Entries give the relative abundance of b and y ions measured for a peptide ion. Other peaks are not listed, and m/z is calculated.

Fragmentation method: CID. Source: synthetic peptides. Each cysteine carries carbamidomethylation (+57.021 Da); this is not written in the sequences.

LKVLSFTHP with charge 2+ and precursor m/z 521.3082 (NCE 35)
227.6730:1.0 b4(2+)
242.1863:37.0 b2
341.2547:23.0 b3
354.1772:6.0 y3
400.7187:2.0 y7(2+)
454.3388:15.0 b4
463.7766:2.0 b8(2+)
464.7662:21.0 y8(2+)
501.2456:9.0 y4
541.3708:4.0 b5
588.2776:30.0 y5
688.4392:5.0 b6
701.3617:47.0 y6
800.4301:100.0 y7

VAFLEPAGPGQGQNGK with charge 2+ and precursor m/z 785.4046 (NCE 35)
318.1812:5.0 b3
431.2653:4.0 b4
503.2572:5.0 y5
505.7543:4.0 y11(2+)
560.3079:25.0 b5
570.2756:3.0 y12(2+)
626.8177:5.0 y13(2+)
631.3158:2.0 y6
657.3607:3.0 b6
688.3373:1.0 y7
700.3519:13.0 y14(2+)
728.3978:11.0 b7
842.4115:16.0 y9
913.4486:3.0 y10
1010.5014:100.0 y11
1067.5520:6.0 b11
1139.5439:15.0 y12
1252.6321:3.0 b13
1423.6964:2.0 b15

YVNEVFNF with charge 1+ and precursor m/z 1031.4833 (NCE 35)
377.1819:6.0 b3
427.1976:4.0 y3
506.2245:28.0 b4
526.2660:6.0 y4
605.2930:88.0 b5
655.3086:4.0 y5
752.3614:100.0 b6
769.3515:15.0 y6
866.4043:86.0 b7
868.4199:1.0 y7

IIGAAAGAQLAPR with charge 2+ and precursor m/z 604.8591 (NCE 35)
175.1190:2.0 y1
227.1754:8.0 b2
272.1717:80.0 y2
284.1969:5.0 b3
328.1979:2.0 y6(2+)
343.2088:50.0 y3
355.2340:10.0 b4
356.7086:1.0 y7(2+)
392.2272:2.0 y8(2+)
426.2711:16.0 b5
427.7458:4.0 y9(2+)
456.2929:20.0 y4
463.2643:4.0 y10(2+)
491.7751:14.0 y11(2+)
497.3082:35.0 b6
548.3171:21.0 y12(2+)
554.3297:14.0 b7
584.3515:31.0 y5
625.3668:10.0 b8
655.3886:16.0 y6
712.4100:81.0 y7
753.4254:15.0 b9
783.4471:52.0 y8
854.4843:30.0 y9
866.5094:45.0 b10
925.5214:4.0 y10
937.5466:100.0 b11
982.5428:42.0 y11
1034.5994:2.0 b12

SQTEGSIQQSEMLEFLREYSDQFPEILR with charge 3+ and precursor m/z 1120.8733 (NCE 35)
446.1881:3.8 b4
451.7584:1.3 y7(2+)
590.2416:1.3 b6
627.3824:14.1 y5
703.3257:6.4 b7
774.4509:9.0 y6
776.8914:21.8 y12(2+)
831.3843:3.8 b8
833.4334:10.3 y13(2+)
902.5094:24.4 y7
906.9676:30.8 y14(2+)
959.4429:7.7 b9
971.4889:28.2 y15(2+)
982.9727:5.1 b17(2+)
1017.5364:9.0 y8
1028.0309:16.7 y16(2+)
1046.4749:9.0 b10
1047.4940:3.8 b18(2+)
1093.5511:32.1 y17(2+)
1104.5684:21.8 y9
1158.0725:5.1 y18(2+)
1172.5417:3.8 b20(2+)
1175.5175:3.8 b11
1201.5885:41.0 y19(2+)
1230.0552:10.3 b21(2+)
1265.6178:35.9 y20(2+)
1267.6317:12.8 y10
1294.0845:3.8 b22(2+)
1306.5580:3.8 b12
1329.6471:100.0 y21(2+)
1386.1891:11.5 y22(2+)
1396.6743:6.4 y11
1419.6421:2.6 b13
1458.2158:97.4 y24(2+)
1522.7372:44.9 y25(2+)
1537.2084:2.6 b26(2+)
1548.6846:3.8 b14
1552.7754:1.3 y12
1593.7505:2.6 b27(2+)

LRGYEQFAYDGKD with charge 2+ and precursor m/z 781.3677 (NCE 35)
262.1397:3.0 y2
270.1924:1.0 b2
319.1612:25.0 y3
327.2139:1.0 b3
374.1928:1.0 b6(2+)
408.1821:1.0 y7(2+)
434.1881:13.0 y4
447.7271:2.0 b7(2+)
483.2456:3.0 b8(2+)
490.2773:6.0 b4
536.7327:1.0 y9(2+)
597.2515:17.0 y5
618.2644:3.0 y10(2+)
619.3198:24.0 b5
622.2908:2.0 b10(2+)
646.7751:2.0 y11(2+)
650.8015:5.0 b11(2+)
668.2886:15.0 y6
714.8489:29.0 b12(2+)
724.8257:7.0 y12(2+)
747.3784:29.0 b6
815.3570:9.0 y7
894.4468:35.0 b7
943.4156:7.0 y8
965.4839:76.0 b8
1072.4581:5.0 y9
1128.5472:62.0 b9
1243.5742:100.0 b10
1292.5430:4.0 y11
1300.5957:44.0 b11

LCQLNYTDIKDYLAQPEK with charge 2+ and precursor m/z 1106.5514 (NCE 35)
373.2082:64.0 y3
402.1806:13.0 b3
501.2667:10.0 y4
515.2646:10.0 b4
546.2902:1.0 y9(2+)
572.3038:24.0 y5
602.8323:3.0 y10(2+)
629.3076:9.0 b5
682.8294:1.0 b11(2+)
685.3879:19.0 y6
764.3610:3.0 b12(2+)
792.3709:23.0 b6
820.9031:1.0 b13(2+)
848.4512:64.0 y7
849.4227:42.0 y14(2+)
856.4216:1.0 b14(2+)
893.4186:7.0 b7
905.9647:25.0 y15(2+)
920.4509:10.0 b15(2+)
963.4782:54.0 y8
968.9773:2.0 b16(2+)
969.9940:34.0 y16(2+)
1008.4455:30.0 b8
1033.4987:5.0 b17(2+)
1050.0093:15.0 y17(2+)
1091.5731:54.0 y9
1121.5295:23.0 b9
1204.6572:100.0 y10
1249.6245:5.0 b10
1319.6842:44.0 y11
1364.6515:39.0 b11
1420.7318:82.0 y12
1527.7148:15.0 b12
1583.7952:43.0 y13
1640.7988:16.0 b13
1697.8381:47.0 y14
1711.8359:19.0 b14
1810.9221:13.0 y15
1839.8945:76.0 b15
1938.9807:3.0 y16

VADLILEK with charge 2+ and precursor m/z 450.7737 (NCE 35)
147.1128:1.0 y1
171.1128:22.0 b2
276.1554:3.0 y2
286.1397:8.0 b3
389.2395:10.0 y3
399.2238:5.0 b4
502.3235:11.0 y4
512.3079:5.0 b5
615.4076:9.0 y5
625.3920:3.0 b6
730.4345:100.0 y6
754.4345:3.0 b7
801.4716:22.0 y7

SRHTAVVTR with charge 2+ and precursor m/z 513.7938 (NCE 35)
175.1190:25.0 y1
241.6271:1.8 b4(2+)
244.1404:28.6 b2
276.1666:5.4 y2
277.1457:1.8 b5(2+)
326.6799:10.7 b6(2+)
375.2350:10.7 y3
376.2141:10.7 b7(2+)
381.1993:7.1 b3
392.2272:14.3 y7(2+)
426.7379:3.6 b8(2+)
470.2778:16.1 y8(2+)
474.3035:19.6 y4
482.2470:73.2 b4
545.3406:19.6 y5
553.2841:7.1 b5
646.3882:37.5 y6
652.3525:23.2 b6
751.4210:25.0 b7
783.4471:100.0 y7
852.4686:21.4 b8

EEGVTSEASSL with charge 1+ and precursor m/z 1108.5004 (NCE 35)
377.2031:2.6 y4
415.1823:2.6 b4
506.2457:6.6 y5
516.2300:9.2 b5
593.2777:19.7 y6
603.2620:17.1 b6
694.3254:47.4 y7
732.3046:42.1 b7
793.3938:5.3 y8
803.3417:77.6 b8
850.4153:38.2 y9
890.3738:75.0 b9
977.4058:100.0 b10
979.4578:2.6 y10

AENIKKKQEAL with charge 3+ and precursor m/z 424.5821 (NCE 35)
132.1019:5.0 y1
201.0870:16.0 b2
203.1390:2.0 y2
315.1299:3.0 b3
332.1816:4.0 y3
358.7187:3.0 y6(2+)
406.7531:7.0 b7(2+)
470.7823:16.0 b8(2+)
479.3082:9.0 y8(2+)
535.3036:8.0 b9(2+)
536.3297:100.0 y9(2+)
570.8222:66.0 b10(2+)
588.3351:2.0 y5
600.8510:21.0 y10(2+)
716.4301:1.0 y6

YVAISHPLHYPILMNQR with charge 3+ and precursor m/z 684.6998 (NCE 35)
263.1390:8.0 b2
331.1761:1.0 y5(2+)
334.1761:6.0 b3
417.2205:3.0 y3
436.2446:25.0 y7(2+)
447.2602:2.0 b4
509.7771:19.0 b9(2+)
517.7762:10.0 y8(2+)
534.2922:3.0 b5
548.2609:7.0 y4
586.3057:5.0 y9(2+)
591.3087:37.0 b10(2+)
639.8351:6.0 b11(2+)
642.8477:5.0 y10(2+)
661.3450:16.0 y5
671.3511:5.0 b6
691.3741:3.0 y11(2+)
696.3771:4.0 b12(2+)
752.9192:8.0 b13(2+)
759.9036:8.0 y12(2+)
774.4291:5.0 y6
803.4196:30.0 y13(2+)
818.4395:2.0 b14(2+)
859.9616:16.0 y14(2+)
871.4818:40.0 y7
875.4609:2.0 b15(2+)
881.4880:6.0 b8
895.4802:100.0 y15(2+)
939.4902:1.0 b16(2+)
945.0143:4.0 y16(2+)
1018.5469:7.0 b9
1034.5452:4.0 y8
1181.6102:11.0 b10